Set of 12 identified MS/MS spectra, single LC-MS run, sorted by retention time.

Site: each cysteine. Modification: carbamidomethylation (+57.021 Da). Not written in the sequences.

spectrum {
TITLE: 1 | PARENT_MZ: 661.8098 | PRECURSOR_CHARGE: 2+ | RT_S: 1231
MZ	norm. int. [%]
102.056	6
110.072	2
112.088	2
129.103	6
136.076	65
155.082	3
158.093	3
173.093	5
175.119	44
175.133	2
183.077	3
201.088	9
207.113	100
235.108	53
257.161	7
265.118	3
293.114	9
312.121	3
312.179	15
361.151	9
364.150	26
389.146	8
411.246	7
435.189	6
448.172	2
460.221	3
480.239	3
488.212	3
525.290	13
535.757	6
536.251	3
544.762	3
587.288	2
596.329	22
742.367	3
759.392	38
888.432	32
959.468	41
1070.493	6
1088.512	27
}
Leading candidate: AYEAEYANVHR
Posterior probability: 99%
Other candidates: none
PTMs: none | Formula: C58H83N17O19 | Calculated monoisotopic mass: 1321.6051 Da | Error: -0.1 ppm | Protein: Cysteine desulfurase (Pden_3970, A1B942)
Annotated peaks: 102.056 [immonium E], 110.072 [immonium H], 112.088 [immonium R-NH3], 136.076 [immonium Y], 158.093 [y1-NH3], 173.093 [internal-EA-CO], 175.119 [y1], 183.077 [internal-EA-H2O], 201.088 [internal-EA], 207.113 [a2], 235.108 [b2], 265.118 [internal-YE-CO], 293.114 [internal-YE], 312.179 [y2], 364.150 [b3], 411.246 [y3], 435.189 [b4], 480.239 [y8 2+], 525.290 [y4], 535.757 [y9-H2O 2+], 536.251 [y9-NH3 2+], 544.762 [y9 2+], 596.329 [y5], 742.367 [y6-NH3], 759.392 [y6], 888.432 [y7], 959.468 [y8], 1070.493 [y9-H2O], 1088.512 [y9]

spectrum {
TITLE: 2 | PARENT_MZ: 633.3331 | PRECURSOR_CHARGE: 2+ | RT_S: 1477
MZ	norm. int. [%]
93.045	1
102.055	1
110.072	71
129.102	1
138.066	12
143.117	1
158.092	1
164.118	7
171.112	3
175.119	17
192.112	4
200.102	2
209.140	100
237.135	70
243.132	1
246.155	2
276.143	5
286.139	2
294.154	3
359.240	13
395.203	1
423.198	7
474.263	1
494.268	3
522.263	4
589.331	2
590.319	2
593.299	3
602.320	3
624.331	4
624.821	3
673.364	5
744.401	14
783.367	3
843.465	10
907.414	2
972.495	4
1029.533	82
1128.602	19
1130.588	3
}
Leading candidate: HVGEVAAQDLAR
Posterior probability: 99%
Other candidates: none
PTMs: none | Formula: C53H88N18O18 | Calculated monoisotopic mass: 1264.6524 Da | Error: -0.6 ppm | Protein: DNA ligase (ligA, A1B9F5)
Annotated peaks: 102.055 [immonium E], 110.072 [immonium H], 143.117 [internal-VA-CO], 158.092 [y1-NH3], 171.112 [internal-VA], 175.119 [y1], 200.102 [internal-AQ], 209.140 [a2], 237.135 [b2], 246.155 [y2], 276.143 [b3-H2O], 286.139 [internal-VGE], 294.154 [b3], 359.240 [y3], 395.203 [a4], 423.198 [b4], 474.263 [y4], 494.268 [a5], 522.263 [b5], 593.299 [b6], 602.320 [y5], 624.331 [parent-H2O 2+], 624.821 [parent-NH3 2+], 673.364 [y6], 744.401 [y7], 843.465 [y8], 907.414 [b9], 972.495 [y9], 1029.533 [y10], 1128.602 [y11]

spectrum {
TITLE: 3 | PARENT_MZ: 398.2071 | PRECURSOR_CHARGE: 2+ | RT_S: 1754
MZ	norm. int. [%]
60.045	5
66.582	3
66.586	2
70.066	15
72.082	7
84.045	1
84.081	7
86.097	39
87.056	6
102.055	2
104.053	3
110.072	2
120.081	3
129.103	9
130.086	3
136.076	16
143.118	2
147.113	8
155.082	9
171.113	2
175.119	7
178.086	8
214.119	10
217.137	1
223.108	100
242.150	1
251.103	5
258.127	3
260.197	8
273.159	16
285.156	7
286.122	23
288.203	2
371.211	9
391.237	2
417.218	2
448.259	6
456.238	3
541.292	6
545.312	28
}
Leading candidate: SYPGMIK
Posterior probability: 99%
Other candidates: none
PTMs: none | Formula: C36H58N8O10S | Calculated monoisotopic mass: 794.3997 Da | Error: -0.0 ppm | Protein: NADPH-dependent FMN reductase (Pden_4071, A1B9E3)
Annotated peaks: 60.045 [a1], 70.066 [immonium P], 84.081 [immonium K-NH3], 86.097 [immonium L/I], 104.053 [immonium M], 129.103 [y1-H2O], 130.086 [y1-NH3], 136.076 [immonium Y], 147.113 [y1], 155.082 [internal-PG], 223.108 [a2], 251.103 [b2], 260.197 [y2], 273.159 [y5 2+], 286.122 [internal-PGM], 391.237 [y3], 448.259 [y4], 545.312 [y5]

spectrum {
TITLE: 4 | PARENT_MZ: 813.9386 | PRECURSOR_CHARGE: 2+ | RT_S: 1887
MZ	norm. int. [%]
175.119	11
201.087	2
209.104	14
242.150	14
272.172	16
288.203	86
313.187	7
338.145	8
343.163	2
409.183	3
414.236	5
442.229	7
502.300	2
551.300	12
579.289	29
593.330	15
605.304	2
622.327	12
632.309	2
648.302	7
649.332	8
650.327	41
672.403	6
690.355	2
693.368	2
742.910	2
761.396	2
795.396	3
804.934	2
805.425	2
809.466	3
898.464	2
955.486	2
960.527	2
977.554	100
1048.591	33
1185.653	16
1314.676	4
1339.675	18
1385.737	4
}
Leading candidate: AAVAEHAPAHAVVDLR
Posterior probability: 99%
Other candidates: none
PTMs: none | Formula: C71H115N23O21 | Calculated monoisotopic mass: 1625.8638 Da | Error: -0.7 ppm | Protein: Photosynthetic apparatus regulatory protein RegA (Pden_2781, A1B5S1)
Annotated peaks: 175.119 [y1], 201.087 [internal-AE], 209.104 [internal-HA], 242.150 [b3], 288.203 [y2], 313.187 [b4], 338.145 [internal-AEH], 409.183 [internal-AEHA], 414.236 [a5], 442.229 [b5], 502.300 [y4], 579.289 [b6], 593.330 [y11 2+], 622.327 [a7], 632.309 [b7-H2O], 649.332 [y12-NH3 2+], 650.327 [b7], 672.403 [y6], 693.368 [y13 2+], 742.910 [y14 2+], 804.934 [parent-H2O 2+], 805.425 [parent-NH3 2+], 809.466 [y7], 960.527 [y9-NH3], 977.554 [y9], 1048.591 [y10], 1185.653 [y11], 1339.675 [b14], 1385.737 [y13]

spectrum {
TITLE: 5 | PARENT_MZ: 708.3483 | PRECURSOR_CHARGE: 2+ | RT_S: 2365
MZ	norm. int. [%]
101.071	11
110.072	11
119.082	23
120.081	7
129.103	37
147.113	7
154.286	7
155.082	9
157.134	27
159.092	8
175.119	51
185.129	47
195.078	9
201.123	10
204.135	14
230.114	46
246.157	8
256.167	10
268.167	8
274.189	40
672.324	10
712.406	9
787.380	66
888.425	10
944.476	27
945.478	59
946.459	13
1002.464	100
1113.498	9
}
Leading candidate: LATQGGTPEEWAR
Posterior probability: 99%
Other candidates: none
PTMs: none | Formula: C61H94N18O21 | Calculated monoisotopic mass: 1414.6841 Da | Error: -1.4 ppm | Protein: Putative cytochrome c-type biogenesis protein, CycH (Pden_0511, A1AZC9)
Annotated peaks: 101.071 [immonium Q], 157.134 [a2], 159.092 [immonium W], 175.119 [y1], 185.129 [b2], 230.114 [internal-TQ], 246.157 [y2], 268.167 [b3-H2O], 787.380 [y6], 888.425 [y7], 1002.464 [y9], 1113.498 [y10-NH3]

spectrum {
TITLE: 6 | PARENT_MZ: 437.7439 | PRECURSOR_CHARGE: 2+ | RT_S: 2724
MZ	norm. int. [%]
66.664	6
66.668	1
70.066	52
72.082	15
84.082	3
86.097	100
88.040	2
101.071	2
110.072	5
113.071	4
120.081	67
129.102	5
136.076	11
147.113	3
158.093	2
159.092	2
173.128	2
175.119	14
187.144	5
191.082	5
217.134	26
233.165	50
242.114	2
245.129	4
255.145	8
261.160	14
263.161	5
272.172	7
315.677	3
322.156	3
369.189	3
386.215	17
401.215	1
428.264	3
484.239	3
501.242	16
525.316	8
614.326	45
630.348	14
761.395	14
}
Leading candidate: LFLDNPR
Posterior probability: 99%
Other candidates: none
PTMs: none | Formula: C40H63N11O11 | Calculated monoisotopic mass: 873.4709 Da | Error: +2.7 ppm | Protein: Two component transcriptional regulator, winged helix family (Pden_0046, A1AY19)
Annotated peaks: 70.066 [immonium P], 86.097 [immonium L/I], 88.040 [immonium D], 120.081 [immonium F], 158.093 [y1-NH3], 175.119 [y1], 233.165 [a2], 255.145 [y2-NH3], 261.160 [b2], 272.172 [y2], 369.189 [y3-NH3], 386.215 [y3], 501.242 [y4], 614.326 [y5], 761.395 [y6]

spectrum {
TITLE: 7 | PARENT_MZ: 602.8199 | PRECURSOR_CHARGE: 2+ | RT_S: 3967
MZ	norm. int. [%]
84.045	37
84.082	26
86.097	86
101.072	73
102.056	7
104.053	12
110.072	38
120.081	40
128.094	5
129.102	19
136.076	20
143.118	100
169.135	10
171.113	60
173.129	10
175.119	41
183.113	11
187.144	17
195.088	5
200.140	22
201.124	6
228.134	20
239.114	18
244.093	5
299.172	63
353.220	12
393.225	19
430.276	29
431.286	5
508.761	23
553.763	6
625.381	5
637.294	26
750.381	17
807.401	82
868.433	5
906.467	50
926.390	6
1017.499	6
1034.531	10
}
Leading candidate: AVQVGIEDAFR
Posterior probability: 99%
Other candidates: none
PTMs: none | Formula: C53H85N15O17 | Calculated monoisotopic mass: 1203.6248 Da | Error: +0.4 ppm | Protein: aldehyde dehydrogenase (NAD(+)) (Pden_3260, A1B745)
Annotated peaks: 84.045 [immonium E-H2O], 86.097 [immonium L/I], 101.072 [immonium Q], 102.056 [immonium E], 120.081 [immonium F], 143.118 [a2], 171.113 [b2], 175.119 [y1], 200.140 [internal-VQ-CO], 228.134 [internal-VQ], 299.172 [b3], 393.225 [y3], 508.761 [y9-H2O 2+], 637.294 [y5], 750.381 [y6], 807.401 [y7], 906.467 [y8], 1017.499 [y9-NH3], 1034.531 [y9]

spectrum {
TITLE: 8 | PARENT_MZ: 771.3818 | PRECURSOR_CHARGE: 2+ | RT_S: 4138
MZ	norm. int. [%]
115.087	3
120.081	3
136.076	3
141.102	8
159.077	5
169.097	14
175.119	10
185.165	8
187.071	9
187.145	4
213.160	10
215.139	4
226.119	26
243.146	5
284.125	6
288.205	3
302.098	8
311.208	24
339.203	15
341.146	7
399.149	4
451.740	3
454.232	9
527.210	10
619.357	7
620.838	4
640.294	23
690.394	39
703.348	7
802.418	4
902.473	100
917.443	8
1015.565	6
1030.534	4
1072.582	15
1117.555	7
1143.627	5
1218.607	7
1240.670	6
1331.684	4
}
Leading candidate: DADPAGLPDAPYAIR
Posterior probability: 99%
Other candidates: none
PTMs: none | Formula: C68H104N18O23 | Calculated monoisotopic mass: 1540.7522 Da | Error: -2.0 ppm | Protein: Glutamate--tRNA ligase 2 (gltX2, A1B8E0)
Annotated peaks: 136.076 [immonium Y], 141.102 [internal-PA-CO], 159.077 [a2], 169.097 [internal-PA], 175.119 [y1], 187.071 [b2], 226.119 [internal-PAG], 284.125 [internal-ADP], 288.205 [y2], 302.098 [b3], 339.203 [internal-PAGL], 341.146 [internal-DPAG], 399.149 [b4], 451.740 [y8 2+], 527.210 [b6], 619.357 [y5], 620.838 [y12 2+], 640.294 [b7], 690.394 [y6], 902.473 [y8], 1015.565 [y9], 1072.582 [y10], 1143.627 [y11], 1240.670 [y12]

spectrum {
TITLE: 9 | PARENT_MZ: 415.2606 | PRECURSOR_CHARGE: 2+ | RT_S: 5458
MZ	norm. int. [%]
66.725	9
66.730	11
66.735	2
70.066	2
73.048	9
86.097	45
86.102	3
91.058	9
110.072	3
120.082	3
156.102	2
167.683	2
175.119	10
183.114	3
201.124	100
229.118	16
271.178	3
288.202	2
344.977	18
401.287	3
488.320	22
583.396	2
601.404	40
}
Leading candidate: DILSLIR
Posterior probability: 99%
Other candidates: none
PTMs: none | Formula: C37H68N10O11 | Calculated monoisotopic mass: 828.5069 Da | Error: -0.3 ppm | Protein: Methylmalonyl-CoA mutase (Pden_3681, A1B8A4)
Annotated peaks: 86.097 [immonium L/I], 175.119 [y1], 201.124 [a2], 229.118 [b2], 271.178 [y2-NH3], 288.202 [y2], 401.287 [y3], 488.320 [y4], 583.396 [y5-H2O], 601.404 [y5]

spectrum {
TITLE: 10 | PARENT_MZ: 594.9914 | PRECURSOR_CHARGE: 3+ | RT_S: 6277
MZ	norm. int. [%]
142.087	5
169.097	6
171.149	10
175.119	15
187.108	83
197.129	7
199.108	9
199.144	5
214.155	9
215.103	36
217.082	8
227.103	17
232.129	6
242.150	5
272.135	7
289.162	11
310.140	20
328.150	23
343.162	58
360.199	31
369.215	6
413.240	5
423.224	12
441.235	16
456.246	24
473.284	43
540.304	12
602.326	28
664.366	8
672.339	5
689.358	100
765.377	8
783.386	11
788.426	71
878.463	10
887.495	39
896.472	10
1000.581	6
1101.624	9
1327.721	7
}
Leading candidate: DVQLPETIVVSELANR
Posterior probability: 99%
Other candidates: none
PTMs: none | Formula: C77H131N21O27 | Calculated monoisotopic mass: 1781.9523 Da | Error: +0.0 ppm | Protein: Translation initiation factor IF-2 (infB, A1B587)
Annotated peaks: 171.149 [internal-VV-CO], 175.119 [y1], 187.108 [a2], 199.108 [internal-PE-CO], 199.144 [internal-VV], 214.155 [internal-QL-CO], 215.103 [b2], 217.082 [internal-SE], 227.103 [internal-PE], 242.150 [internal-QL], 272.135 [y2-NH3], 289.162 [y2], 310.140 [internal-PET-H2O], 328.150 [internal-PET], 343.162 [b3], 360.199 [y3], 441.235 [internal-LPET], 456.246 [b4], 473.284 [y4], 540.304 [internal-PETIV], 602.326 [y5], 664.366 [y12 2+], 689.358 [y6], 765.377 [b7-H2O], 783.386 [b7], 788.426 [y7], 878.463 [b8-H2O], 887.495 [y8], 896.472 [b8], 1000.581 [y9], 1101.624 [y10], 1327.721 [y12]

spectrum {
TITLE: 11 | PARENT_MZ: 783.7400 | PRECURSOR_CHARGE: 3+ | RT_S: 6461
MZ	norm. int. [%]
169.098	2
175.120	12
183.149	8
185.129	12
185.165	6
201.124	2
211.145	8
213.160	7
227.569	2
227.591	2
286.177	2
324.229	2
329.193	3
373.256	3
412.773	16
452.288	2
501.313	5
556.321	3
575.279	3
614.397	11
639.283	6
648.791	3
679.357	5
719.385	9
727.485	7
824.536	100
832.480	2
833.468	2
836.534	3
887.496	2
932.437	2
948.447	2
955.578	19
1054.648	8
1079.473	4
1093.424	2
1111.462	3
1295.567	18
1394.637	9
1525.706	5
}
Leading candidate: ALTGQAHGPDMSEVMPLLQVVR
Posterior probability: 99%
Other candidates: none
PTMs: none | Formula: C101H169N29O31S2 | Calculated monoisotopic mass: 2348.1981 Da | Error: +0.0 ppm | Protein: Glutamate--tRNA ligase 1 (gltX1, A1B0F1)
Annotated peaks: 175.120 [y1], 183.149 [internal-PL-CO], 185.129 [b2], 211.145 [internal-PL], 286.177 [b3], 324.229 [internal-PLL], 373.256 [y3], 412.773 [y7 2+], 452.288 [internal-PLLQ], 501.313 [y4], 614.397 [y5], 639.283 [b13-H2O 2+], 679.357 [b7], 727.485 [y6], 824.536 [y7], 948.447 [b10], 955.578 [y8], 1054.648 [y9], 1295.567 [b13], 1394.637 [b14], 1525.706 [b15]

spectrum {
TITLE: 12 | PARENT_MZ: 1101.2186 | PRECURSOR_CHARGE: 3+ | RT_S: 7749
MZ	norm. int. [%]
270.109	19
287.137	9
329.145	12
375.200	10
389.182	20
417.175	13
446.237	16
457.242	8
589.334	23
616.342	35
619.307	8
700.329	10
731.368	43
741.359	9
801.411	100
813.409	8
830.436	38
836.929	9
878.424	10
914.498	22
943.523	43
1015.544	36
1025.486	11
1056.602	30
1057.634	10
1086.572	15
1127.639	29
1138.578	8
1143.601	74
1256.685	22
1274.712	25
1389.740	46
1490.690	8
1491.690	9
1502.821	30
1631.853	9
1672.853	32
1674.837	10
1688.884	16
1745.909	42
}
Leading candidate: FVSGDISTAFIAQEYPDGFLGATLPDAEITR
Posterior probability: 90%
Other candidates: none
PTMs: none | Formula: C150H225N35O49 | Calculated monoisotopic mass: 3300.6190 Da | Error: +4.5 ppm | Protein: propionyl-CoA carboxylase (Pden_3684, A1B8A7)
Annotated peaks: 270.109 [internal-PDG], 329.145 [internal-AQE], 417.175 [internal-PDGF], 589.334 [y5], 619.307 [b6], 801.411 [y7], 836.929 [y16 2+], 878.424 [b9], 914.498 [y8], 1015.544 [y9], 1025.486 [b10], 1086.572 [y10], 1138.578 [b11], 1143.601 [y11], 1256.685 [y12], 1672.853 [y16]
Probably co-isolated: AVGTQGGEIDFALLVDGLAAER (2+, m/z 1101.57): 375.200 [y3], 446.237 [y4], 457.242 [b5], 616.342 [y6], 700.329 [b8], 731.368 [y7], 813.409 [b9], 830.436 [y8], 943.523 [y9], 1056.602 [y10], 1127.639 [y11], 1274.712 [y12], 1389.740 [y13], 1502.821 [y14], 1631.853 [y15], 1688.884 [y16], 1745.909 [y17]

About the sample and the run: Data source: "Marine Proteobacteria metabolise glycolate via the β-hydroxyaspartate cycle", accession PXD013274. The sample was prepared from Paracoccus denitrificans PD1222. Sample conditions: strain: PD1222; material: cells; time: mid-exponential phase; extract: SDS lysate, tryptic peptides (SP3). Digestion enzyme: trypsin. Instrument of acquisition: Q Exactive.